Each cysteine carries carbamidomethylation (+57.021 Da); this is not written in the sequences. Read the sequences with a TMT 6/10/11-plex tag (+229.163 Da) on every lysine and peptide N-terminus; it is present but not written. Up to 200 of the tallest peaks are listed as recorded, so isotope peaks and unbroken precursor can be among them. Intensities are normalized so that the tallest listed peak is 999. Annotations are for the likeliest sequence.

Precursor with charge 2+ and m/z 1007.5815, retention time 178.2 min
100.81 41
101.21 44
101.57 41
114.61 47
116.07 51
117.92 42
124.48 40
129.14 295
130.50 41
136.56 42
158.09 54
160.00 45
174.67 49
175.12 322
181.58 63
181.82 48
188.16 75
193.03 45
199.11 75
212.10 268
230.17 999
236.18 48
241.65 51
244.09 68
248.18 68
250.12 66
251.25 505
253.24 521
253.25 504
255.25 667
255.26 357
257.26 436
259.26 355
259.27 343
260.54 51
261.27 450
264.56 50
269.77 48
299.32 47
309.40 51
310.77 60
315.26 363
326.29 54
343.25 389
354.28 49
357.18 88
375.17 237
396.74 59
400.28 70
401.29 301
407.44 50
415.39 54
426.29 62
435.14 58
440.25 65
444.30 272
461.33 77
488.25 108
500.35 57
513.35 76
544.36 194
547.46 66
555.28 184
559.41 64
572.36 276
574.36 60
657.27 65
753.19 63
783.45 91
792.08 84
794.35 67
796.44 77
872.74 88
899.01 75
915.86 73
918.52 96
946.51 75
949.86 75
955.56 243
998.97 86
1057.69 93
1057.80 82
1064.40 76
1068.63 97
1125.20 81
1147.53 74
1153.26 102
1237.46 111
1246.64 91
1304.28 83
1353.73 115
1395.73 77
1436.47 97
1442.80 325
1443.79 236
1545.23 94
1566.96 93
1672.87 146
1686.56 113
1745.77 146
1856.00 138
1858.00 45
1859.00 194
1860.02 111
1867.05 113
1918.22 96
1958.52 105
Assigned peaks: 129.14 [reporter] | 158.09 [y1-NH3] | 175.12 [y1] | 230.17 [intact tag] | 315.26 [a1] | 343.25 [b1] | 357.18 [int LQD] | 375.17 [int PNY] | 401.29 [y3] | 426.29 [b2-H2O] | 440.25 [int PTLQ] | 444.30 [b2] | 488.25 [int PNYL] | 544.36 [a3] | 555.28 [int PTLQD] | 572.36 [b3] | 783.45 [b5] | 946.51 [b6] | 955.56 [y8] | 1068.63 [y9] | 1442.80 [y12] | 1443.79 [y12 isotope]
Proposed peptide: LTQPNYLPTLQDILR
Confidence in the match: very strong
Modified residues: only the fixed ones
Calculated mass: 2013.1462 Da
Mass error: +1.1 ppm
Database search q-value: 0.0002
From protein: Guanine nucleotide-binding protein subunit alpha (MGAL_10B079922, A0A8B6GHF9)
Position in protein: 143-157
Observed mass: 2013.148 Da
Order not shown by the fragments: P4-N5, P8-D12

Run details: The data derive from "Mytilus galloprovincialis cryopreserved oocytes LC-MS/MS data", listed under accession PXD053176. Sample: Mytilus galloprovincialis. Experimental condition: material: oocytes; multiplexed conditions: seawater control, DMSO 1.5 M, ethylene glycol 1.5 M, each cryoprotectant with flash freezing or monitored slow freezing; fraction: 7. Protease: trypsin. Acquisition was done on LTQ Orbitrap Elite.